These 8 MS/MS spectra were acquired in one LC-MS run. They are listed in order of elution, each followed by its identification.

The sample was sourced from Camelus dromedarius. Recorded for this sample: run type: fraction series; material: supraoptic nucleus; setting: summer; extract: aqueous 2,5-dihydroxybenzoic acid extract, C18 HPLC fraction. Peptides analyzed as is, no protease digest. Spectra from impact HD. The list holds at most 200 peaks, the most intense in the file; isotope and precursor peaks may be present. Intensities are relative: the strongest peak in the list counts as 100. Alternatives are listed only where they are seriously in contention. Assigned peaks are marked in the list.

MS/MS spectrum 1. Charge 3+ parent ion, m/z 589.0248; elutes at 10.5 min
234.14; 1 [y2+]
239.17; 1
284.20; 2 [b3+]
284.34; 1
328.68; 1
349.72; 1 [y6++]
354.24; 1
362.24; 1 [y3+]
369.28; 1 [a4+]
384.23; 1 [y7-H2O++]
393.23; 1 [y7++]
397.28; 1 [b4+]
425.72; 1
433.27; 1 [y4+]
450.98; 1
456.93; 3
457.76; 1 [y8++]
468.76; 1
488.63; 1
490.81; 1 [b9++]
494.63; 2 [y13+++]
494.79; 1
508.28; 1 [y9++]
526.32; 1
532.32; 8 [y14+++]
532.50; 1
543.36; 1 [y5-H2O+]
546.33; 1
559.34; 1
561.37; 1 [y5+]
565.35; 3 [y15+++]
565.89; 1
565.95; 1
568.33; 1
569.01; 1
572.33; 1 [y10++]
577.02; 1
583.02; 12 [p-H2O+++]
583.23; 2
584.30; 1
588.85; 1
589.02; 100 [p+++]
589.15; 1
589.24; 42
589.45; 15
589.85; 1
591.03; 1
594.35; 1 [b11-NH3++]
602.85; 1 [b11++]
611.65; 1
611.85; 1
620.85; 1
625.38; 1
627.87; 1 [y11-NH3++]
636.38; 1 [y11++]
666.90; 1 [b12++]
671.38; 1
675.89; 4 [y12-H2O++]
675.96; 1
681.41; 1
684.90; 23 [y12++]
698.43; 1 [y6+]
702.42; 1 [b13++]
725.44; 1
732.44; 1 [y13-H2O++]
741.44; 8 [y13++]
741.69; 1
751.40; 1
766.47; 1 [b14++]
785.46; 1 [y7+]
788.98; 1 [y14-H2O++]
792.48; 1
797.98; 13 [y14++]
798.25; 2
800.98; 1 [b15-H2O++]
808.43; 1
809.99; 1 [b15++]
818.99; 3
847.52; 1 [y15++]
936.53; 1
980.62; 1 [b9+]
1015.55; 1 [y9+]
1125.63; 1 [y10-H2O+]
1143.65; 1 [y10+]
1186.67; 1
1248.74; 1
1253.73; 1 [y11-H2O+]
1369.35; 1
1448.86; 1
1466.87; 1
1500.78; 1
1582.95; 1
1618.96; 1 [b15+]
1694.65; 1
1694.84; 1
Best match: AVLLPKKTESHKAKSK (prob. 0.99)
Modified residues: none
Precursor mass error: -5.4 ppm
Explained intensity: 70%
Bonds covered: 15 of 15

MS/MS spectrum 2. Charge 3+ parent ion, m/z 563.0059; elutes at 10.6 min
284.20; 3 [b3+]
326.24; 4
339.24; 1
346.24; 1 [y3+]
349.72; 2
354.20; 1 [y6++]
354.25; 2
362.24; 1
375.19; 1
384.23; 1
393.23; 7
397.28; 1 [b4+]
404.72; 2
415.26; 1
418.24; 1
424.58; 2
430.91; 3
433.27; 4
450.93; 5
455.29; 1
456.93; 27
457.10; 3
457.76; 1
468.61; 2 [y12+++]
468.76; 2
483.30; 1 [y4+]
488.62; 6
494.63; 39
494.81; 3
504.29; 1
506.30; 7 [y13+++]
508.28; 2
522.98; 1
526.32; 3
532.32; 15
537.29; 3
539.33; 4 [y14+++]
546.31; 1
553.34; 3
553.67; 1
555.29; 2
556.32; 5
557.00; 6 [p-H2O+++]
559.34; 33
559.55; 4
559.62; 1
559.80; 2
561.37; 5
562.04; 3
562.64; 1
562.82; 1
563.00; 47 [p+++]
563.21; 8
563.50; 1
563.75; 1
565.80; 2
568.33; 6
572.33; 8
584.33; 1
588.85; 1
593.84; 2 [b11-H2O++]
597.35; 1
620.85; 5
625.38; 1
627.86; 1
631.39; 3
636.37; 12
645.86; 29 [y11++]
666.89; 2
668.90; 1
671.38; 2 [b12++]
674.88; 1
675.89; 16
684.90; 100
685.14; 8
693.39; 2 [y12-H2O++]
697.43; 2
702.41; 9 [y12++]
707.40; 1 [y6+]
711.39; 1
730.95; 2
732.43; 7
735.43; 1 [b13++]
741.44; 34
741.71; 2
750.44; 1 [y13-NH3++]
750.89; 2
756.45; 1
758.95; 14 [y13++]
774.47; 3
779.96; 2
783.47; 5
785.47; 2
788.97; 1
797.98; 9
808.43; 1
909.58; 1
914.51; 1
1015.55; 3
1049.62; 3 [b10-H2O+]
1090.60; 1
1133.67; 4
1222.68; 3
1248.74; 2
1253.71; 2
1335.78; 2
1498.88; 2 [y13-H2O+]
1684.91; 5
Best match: AVLLPKKTESHHKAK (prob. 0.90)
Modified residues: none
Precursor mass error: +1.1 ppm
Explained intensity: 23%
Bonds covered: 8 of 14

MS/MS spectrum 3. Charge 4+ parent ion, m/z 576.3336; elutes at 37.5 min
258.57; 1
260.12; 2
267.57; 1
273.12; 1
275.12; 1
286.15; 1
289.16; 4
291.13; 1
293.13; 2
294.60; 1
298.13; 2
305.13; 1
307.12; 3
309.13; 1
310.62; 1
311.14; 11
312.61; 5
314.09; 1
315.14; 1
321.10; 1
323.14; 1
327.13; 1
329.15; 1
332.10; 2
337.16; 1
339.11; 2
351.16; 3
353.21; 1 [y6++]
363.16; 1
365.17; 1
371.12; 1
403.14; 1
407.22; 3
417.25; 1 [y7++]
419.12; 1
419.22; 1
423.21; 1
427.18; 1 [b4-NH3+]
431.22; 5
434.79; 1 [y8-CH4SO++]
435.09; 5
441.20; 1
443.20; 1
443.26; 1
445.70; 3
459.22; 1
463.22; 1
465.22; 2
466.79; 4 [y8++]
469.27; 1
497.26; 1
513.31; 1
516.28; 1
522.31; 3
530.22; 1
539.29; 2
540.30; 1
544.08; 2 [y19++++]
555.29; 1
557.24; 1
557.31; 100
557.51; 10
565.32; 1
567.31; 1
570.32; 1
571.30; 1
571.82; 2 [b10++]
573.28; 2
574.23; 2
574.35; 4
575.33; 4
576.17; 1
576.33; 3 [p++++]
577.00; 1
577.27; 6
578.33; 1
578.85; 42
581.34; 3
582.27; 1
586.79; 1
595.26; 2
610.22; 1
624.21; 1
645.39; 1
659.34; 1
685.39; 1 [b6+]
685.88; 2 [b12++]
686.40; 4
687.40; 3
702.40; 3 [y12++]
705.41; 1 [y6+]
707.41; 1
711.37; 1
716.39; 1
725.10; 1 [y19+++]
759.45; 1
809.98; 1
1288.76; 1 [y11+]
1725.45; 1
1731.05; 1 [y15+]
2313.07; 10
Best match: [+42.0106]-SLSNKLTLDKLDVKGKRVVM[+15.9949] (prob. 0.90)
Modified residues: acetylation on the N-terminus and oxidation on M20
Precursor mass error: -1.6 ppm
Explained intensity: 7%
Bonds covered: 9 of 19

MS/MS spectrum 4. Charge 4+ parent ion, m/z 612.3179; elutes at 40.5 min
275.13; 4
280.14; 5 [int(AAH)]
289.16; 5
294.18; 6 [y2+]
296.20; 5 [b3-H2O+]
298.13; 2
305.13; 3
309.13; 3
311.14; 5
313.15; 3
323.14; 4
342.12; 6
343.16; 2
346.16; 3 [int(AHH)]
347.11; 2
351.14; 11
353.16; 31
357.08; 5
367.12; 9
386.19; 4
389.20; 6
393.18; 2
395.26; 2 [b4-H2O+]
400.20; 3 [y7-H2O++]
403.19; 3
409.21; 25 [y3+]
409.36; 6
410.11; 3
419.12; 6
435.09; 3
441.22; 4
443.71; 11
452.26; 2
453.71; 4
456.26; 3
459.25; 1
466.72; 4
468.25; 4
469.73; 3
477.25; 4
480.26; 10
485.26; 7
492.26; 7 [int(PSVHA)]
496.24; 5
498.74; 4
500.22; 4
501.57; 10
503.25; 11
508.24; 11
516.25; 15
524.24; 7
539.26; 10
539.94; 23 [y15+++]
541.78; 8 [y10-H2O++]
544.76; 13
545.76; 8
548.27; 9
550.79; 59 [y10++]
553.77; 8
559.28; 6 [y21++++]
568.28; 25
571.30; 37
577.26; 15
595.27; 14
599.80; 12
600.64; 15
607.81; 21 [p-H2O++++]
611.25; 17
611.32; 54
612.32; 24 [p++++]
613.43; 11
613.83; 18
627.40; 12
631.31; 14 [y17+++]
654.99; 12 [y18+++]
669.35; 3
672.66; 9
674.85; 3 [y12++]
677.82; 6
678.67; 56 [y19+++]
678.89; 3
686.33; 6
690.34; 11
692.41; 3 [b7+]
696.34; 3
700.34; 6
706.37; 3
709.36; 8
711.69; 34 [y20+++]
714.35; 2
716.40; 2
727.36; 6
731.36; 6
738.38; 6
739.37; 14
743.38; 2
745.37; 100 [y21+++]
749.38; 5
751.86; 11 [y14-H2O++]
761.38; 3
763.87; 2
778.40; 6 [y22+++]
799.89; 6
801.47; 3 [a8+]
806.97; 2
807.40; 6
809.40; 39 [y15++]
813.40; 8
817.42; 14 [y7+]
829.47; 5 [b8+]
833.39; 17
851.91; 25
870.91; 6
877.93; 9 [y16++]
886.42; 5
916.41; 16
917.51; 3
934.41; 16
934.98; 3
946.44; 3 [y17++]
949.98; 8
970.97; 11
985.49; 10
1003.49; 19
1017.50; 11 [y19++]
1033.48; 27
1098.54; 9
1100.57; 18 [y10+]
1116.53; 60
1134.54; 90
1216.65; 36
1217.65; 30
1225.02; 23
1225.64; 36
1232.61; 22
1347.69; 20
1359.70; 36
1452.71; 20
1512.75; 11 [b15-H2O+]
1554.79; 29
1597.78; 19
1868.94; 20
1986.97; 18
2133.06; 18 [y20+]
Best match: LVTVAAHHPGDFTPSVHASLDKF (prob. 0.99)
Modified residues: none
Precursor mass error: -0.7 ppm
Explained intensity: 30%
Bonds covered: 13 of 22

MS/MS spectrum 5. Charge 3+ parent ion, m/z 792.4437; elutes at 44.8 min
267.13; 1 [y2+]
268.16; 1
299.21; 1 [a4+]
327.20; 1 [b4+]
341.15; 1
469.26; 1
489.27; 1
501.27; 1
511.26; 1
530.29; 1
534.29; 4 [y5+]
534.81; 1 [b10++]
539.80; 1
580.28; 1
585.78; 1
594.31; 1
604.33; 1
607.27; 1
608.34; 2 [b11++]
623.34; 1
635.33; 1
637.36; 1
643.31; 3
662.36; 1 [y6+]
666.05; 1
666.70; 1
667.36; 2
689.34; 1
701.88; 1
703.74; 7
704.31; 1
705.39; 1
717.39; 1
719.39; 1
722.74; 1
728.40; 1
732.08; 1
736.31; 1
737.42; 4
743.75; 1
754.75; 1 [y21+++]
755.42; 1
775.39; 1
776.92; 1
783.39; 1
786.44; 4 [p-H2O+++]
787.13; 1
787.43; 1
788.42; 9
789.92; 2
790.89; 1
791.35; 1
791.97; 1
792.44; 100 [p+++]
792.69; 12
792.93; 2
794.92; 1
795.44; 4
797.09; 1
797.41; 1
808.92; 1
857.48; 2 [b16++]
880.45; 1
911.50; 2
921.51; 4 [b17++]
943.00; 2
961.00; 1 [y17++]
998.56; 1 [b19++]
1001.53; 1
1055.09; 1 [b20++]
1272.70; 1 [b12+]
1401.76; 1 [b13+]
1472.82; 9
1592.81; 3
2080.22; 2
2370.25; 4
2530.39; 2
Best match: LGGVKVERQTFGEAIKQPGITF (prob. 0.90)
Modified residues: none
Precursor mass error: +3.5 ppm
Explained intensity: 58%
Bonds covered: 11 of 21

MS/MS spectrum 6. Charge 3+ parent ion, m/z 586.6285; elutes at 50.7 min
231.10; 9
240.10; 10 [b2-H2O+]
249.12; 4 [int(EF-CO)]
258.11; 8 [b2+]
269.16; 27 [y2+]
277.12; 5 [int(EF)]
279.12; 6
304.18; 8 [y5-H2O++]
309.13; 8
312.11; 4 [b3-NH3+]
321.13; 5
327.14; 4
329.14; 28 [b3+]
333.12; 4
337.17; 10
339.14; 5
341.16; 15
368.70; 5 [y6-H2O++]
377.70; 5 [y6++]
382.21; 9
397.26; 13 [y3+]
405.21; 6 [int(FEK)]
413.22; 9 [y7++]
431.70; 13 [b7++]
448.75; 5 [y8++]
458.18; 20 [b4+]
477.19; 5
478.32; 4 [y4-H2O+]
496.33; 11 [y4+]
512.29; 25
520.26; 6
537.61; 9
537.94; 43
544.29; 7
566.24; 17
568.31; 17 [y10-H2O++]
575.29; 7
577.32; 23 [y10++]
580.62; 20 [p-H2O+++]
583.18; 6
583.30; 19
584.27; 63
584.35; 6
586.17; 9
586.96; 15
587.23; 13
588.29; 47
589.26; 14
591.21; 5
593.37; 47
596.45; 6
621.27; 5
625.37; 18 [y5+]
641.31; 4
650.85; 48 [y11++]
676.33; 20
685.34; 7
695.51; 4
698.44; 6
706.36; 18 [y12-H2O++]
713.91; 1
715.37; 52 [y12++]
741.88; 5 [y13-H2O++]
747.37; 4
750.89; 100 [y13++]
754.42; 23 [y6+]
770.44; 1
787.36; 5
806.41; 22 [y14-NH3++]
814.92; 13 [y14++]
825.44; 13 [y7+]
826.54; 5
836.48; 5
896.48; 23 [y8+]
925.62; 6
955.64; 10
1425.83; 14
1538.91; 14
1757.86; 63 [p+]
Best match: [+42.0106]-SQAEFEKAAEEVKHL (prob. 0.99)
Modified residues: acetylation on the N-terminus
Precursor mass error: +0.3 ppm
Explained intensity: 54%
Bonds covered: 12 of 14

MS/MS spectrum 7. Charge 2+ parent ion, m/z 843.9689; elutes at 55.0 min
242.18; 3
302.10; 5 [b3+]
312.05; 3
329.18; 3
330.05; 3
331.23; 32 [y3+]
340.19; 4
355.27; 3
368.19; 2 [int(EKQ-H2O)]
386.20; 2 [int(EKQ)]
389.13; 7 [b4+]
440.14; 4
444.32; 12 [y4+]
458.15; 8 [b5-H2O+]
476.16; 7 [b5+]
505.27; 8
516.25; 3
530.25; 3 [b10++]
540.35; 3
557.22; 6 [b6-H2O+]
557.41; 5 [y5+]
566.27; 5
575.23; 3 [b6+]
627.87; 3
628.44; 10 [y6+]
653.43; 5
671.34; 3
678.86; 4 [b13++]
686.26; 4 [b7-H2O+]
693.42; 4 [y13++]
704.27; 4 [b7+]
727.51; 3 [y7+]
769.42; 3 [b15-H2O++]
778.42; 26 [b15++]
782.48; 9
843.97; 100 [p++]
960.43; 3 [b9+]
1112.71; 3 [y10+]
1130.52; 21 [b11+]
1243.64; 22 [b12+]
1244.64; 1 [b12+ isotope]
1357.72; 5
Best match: DADSSVEKQVALLKAL (prob. 0.99)
Modified residues: none
Precursor mass error: +1.9 ppm
Explained intensity: 82%
Bonds covered: 11 of 15

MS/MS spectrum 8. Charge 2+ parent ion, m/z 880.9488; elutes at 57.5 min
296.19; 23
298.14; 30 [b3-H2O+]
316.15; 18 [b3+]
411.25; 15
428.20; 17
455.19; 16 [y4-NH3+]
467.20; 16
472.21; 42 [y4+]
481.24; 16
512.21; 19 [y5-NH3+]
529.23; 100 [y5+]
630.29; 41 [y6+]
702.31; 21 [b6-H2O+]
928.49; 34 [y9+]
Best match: ESVFQELGKLTGPNNQ (prob. 0.90)
Modified residues: none
Precursor mass error: +5.1 ppm
Explained intensity: 79%
Bonds covered: 5 of 15